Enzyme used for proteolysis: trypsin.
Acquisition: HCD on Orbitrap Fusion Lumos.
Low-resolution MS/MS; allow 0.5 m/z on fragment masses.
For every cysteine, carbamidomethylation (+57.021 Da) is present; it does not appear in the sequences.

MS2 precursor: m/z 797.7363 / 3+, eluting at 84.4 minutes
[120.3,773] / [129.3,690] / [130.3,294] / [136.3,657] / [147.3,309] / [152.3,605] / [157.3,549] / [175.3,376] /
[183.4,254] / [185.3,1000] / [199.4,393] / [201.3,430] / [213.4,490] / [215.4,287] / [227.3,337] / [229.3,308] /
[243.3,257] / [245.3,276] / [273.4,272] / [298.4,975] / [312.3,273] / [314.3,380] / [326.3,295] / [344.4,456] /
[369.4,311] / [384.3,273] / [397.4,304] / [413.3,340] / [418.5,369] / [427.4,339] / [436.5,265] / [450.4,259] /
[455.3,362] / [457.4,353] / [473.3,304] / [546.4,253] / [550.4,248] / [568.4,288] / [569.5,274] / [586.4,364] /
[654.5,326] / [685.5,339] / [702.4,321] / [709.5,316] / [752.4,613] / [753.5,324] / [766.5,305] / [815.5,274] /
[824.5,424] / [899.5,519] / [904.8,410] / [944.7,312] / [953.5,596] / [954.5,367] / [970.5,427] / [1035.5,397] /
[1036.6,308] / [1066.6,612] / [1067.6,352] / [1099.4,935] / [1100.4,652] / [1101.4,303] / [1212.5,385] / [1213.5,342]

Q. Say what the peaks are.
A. 136.3 imm Y, 147.3 y1, 243.3 y2-NH3, 418.5 y4, 450.4 b7++, 546.4 y5, 550.4 b9++, 709.5 y6, 752.4 b6, 753.5 b6 iso1, 824.5 y7, 899.5 b7, 953.5 y8, 954.5 y8 iso1, 970.5 b8, 1066.6 y9, 1067.6 y9 iso1, 1099.4 b9, 1100.4 b9 iso1, 1212.5 b10, 1213.5 b10 iso1

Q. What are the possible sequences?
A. RGFEM[+15.9949]DFAELLLEDYKASLK
Est. probability: 99%

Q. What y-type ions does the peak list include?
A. y1, y4, y5, y6, y7, y8 and y9.

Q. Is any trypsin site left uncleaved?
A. 2, located after R1 and K16.

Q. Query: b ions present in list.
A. b6, b7, b8, b9 and b10.